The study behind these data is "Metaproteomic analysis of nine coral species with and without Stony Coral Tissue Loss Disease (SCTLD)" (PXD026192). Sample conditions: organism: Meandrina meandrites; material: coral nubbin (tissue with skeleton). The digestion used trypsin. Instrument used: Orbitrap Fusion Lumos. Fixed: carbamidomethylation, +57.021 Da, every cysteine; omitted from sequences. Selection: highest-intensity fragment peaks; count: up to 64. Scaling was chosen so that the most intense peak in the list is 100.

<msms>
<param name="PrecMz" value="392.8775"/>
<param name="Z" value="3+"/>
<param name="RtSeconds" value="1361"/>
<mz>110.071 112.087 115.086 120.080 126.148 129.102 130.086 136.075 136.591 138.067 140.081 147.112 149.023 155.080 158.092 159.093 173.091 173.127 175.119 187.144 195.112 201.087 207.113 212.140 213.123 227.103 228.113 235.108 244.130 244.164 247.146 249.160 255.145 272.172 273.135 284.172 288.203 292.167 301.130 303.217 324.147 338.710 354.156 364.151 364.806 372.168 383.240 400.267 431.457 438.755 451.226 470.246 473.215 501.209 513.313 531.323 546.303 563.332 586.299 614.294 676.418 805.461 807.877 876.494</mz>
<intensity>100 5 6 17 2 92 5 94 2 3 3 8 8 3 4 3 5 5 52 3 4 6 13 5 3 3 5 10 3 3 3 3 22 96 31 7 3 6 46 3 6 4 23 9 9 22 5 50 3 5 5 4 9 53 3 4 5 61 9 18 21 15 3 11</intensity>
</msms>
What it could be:
1. HYAELYKPR (very strong, 99%)
Modified residues: none
Calculated mass: 1175.6087 Da
Mass error: +1.6 ppm
Matched intensity: 77%
Order not fixed by the main ion series: H1-Y2
Peaks accounted for:
110.071 → Imm-H
112.087 → Imm-R-NH3
136.075 → Imm-Y
136.591 → y2++
158.092 → y1-NH3
173.091 → int(AE-CO)
175.119 → y1
201.087 → int(AE)
207.113 → int(YA-CO)
235.108 → int(YA)
255.145 → y2-NH3
272.172 → y2
273.135 → a2
292.167 → int(YK)
301.130 → b2
338.710 → y5++
354.156 → b3-H2O
364.151 → int(YAE)
372.168 → b3
383.240 → y3-NH3
400.267 → y3
438.755 → y7++
473.215 → a4
501.209 → b4
546.303 → y4-NH3
563.332 → y4
586.299 → a5
614.294 → b5
676.418 → y5
805.461 → y6
876.494 → y7